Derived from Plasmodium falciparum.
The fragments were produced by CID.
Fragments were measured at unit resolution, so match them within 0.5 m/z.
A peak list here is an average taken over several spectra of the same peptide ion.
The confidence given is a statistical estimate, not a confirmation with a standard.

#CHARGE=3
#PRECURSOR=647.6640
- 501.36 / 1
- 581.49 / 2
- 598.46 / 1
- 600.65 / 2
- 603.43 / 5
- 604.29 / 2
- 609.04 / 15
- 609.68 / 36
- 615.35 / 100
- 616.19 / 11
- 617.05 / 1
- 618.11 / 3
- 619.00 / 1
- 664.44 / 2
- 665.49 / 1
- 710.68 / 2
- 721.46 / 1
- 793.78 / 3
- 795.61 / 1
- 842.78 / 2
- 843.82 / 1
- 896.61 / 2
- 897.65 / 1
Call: RT[+79.9663]PSGKPIQTMYVLNR - 50%; else RTPS[+79.9663]GKPIQTMYVLNR - 50%
Ion assignments, taking the likeliest candidate: 664.44 -> y5, 618.11 -> y10^2, 710.68 -> y12^2, 609.04 -> y10-H2O^2, 615.35 -> parent-H3PO4^3, 665.49 -> y5 isotope